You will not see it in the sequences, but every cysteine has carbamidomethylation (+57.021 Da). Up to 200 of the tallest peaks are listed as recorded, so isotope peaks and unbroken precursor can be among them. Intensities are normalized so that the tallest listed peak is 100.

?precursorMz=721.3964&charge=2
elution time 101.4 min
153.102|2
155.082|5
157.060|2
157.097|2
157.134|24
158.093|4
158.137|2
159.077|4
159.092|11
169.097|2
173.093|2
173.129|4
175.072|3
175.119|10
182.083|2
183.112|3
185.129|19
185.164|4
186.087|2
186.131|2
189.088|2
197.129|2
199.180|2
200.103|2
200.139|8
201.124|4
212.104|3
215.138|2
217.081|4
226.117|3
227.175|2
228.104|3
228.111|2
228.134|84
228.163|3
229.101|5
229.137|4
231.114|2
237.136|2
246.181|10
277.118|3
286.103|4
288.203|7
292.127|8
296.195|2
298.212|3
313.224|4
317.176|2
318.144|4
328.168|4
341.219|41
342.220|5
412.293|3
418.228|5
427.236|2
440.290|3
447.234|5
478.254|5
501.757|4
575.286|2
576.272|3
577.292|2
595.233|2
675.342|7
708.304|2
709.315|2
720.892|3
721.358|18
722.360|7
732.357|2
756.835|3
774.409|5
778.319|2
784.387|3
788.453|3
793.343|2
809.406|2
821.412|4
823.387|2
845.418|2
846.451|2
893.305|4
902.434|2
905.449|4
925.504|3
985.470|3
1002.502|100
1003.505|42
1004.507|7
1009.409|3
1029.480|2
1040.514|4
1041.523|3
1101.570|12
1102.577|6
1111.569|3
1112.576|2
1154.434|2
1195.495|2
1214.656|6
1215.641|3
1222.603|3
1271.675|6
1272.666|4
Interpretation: GLGLVPMVVEQSGR
Reliability: 99%
Share of listed intensity explained: 58%
Bond coverage: 10 of 13
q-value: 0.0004
Observed mass: 1440.778 Da
Cleavage: one end was not made by the enzyme
Residues whose order the peaks leave open: G1-L2, Q11-G13
Ions assigned:
  153.102 b2-18
  158.093 y1-17
  175.119 y1
  197.129 int. VP
  200.139 a3
  228.134 b3
  229.101 int. PM
  229.137 b3 iso1
  231.114 int. MV
  313.224 a4
  328.168 int. VPM
  341.219 b4
  342.220 b4 iso1
  412.293 a5
  427.236 int. VPMV
  440.290 b5
  447.234 y4
  501.757 y9^2
  576.272 y5
  675.342 y6
  774.409 y7
  905.449 y8
  985.470 y9-17
  1002.502 y9
  1003.505 y9 iso1
  1004.507 y9 iso2
  1101.570 y10
  1102.577 y10 iso1
  1214.656 y11
  1271.675 y12

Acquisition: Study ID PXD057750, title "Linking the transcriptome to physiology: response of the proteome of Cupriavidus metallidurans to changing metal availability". Sample species: Cupriavidus metallidurans CH34. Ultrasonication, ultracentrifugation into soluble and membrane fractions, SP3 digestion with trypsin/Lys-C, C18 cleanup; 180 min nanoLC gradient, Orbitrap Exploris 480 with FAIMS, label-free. The sample: medium: Tris-buffered mineral salt medium with sodium gluconate. Protein digestion was performed with trypsin. MS2 spectra: HCD, acquired on Orbitrap Exploris 480.